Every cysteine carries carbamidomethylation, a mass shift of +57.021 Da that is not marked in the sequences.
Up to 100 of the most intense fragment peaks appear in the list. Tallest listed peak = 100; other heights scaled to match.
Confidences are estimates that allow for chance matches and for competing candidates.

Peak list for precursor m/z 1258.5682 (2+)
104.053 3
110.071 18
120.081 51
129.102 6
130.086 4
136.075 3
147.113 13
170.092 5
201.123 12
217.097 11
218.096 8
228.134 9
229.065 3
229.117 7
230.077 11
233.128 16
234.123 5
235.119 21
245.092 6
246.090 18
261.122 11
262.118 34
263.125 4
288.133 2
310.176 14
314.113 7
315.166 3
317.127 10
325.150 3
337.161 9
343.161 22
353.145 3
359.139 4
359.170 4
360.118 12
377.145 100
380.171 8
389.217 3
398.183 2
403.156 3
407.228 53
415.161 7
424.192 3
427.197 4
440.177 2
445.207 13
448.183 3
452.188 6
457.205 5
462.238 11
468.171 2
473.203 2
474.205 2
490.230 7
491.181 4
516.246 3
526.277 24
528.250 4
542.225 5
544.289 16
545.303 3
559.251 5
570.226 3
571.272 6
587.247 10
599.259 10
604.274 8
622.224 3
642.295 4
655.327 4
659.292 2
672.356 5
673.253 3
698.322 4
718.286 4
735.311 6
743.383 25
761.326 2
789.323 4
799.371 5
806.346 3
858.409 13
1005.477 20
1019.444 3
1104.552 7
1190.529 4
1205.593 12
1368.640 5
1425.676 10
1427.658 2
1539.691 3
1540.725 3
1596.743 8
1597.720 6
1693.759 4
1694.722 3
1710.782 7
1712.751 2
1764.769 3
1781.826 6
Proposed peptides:
1. FNDINMANGNGYTVFDAQHPYK | very strong, 99%
Formula: C112H158N30O35S
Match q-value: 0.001
Neutral mass: 2515.122 Da
Residues whose order the peaks leave open: F1-N2, G9-N10, G11-Y12, A17-Q18
Annotation: immonium M 104.05 | immonium H 110.07 | immonium F 120.08 | y1-H2O 129.10 | y1-NH3 130.09 | immonium Y 136.08 | y1 147.11 | TV internal 201.12 | NM-CO internal 218.10 | IN internal 228.13 | DI internal 229.12 | ND internal 230.08 | PY-CO internal 233.13 | a2 234.12 | HP internal 235.12 | b2-NH3 245.09 | NM internal 246.09 | PY internal 261.12 | b2 262.12 | y2 310.18 | NMA internal 317.13 | AQH internal 337.16 | NDI internal 343.16 | b3-H2O 359.14 | b3-NH3 360.12 | b3 377.15 | y3-H2O 389.22 | HPY internal 398.18 | y3 407.23 | DAQH internal 452.19 | NDIN internal 457.21 | b4-NH3 473.20 | DINM internal 474.21 | b4 490.23 | y4-H2O 526.28 | y4 544.29 | b5-NH3 587.25 | b5 604.27 | b6-NH3 718.29 | b6 735.31 | y6 743.38 | b7-NH3 789.32 | b7 806.35 | y7 858.41 | y8 1005.48 | y9 1104.55 | y10 1205.59 | y12 1425.68 | y14 1596.74 | y15-NH3 1693.76 | y15 1710.78 | y16 1781.83

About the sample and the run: Digestion: trypsin. Instrument = Q Exactive.